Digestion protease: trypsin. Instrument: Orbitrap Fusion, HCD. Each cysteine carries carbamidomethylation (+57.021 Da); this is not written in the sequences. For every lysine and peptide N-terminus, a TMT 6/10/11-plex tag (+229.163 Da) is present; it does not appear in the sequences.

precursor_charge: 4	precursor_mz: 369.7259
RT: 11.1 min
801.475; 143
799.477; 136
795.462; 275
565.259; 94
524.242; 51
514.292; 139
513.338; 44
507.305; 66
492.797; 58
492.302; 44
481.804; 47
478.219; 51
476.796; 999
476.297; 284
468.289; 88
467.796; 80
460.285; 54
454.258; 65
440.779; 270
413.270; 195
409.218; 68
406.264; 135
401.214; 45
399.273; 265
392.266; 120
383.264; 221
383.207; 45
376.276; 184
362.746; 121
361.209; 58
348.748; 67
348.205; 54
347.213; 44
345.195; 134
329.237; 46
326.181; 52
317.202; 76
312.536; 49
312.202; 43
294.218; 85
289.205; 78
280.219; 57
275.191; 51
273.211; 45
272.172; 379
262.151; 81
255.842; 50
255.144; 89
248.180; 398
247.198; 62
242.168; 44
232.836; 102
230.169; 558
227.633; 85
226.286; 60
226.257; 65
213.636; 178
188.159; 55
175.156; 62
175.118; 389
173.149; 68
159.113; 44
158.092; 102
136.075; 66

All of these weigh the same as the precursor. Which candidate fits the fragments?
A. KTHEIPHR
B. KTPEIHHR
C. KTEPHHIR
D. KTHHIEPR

KTHHIEPR, labeled D.

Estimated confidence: 0.99
Peak identities: 158.092 -> y1-NH3, 175.118 -> y1, 230.169 -> whole tag, 255.144 -> y2-NH3, 272.172 -> y2, 294.218 -> b1++, 326.181 -> y5++, 383.207 -> y3-H2O, 401.214 -> y3, 413.270 -> b3++, 481.804 -> b4++, 514.292 -> y4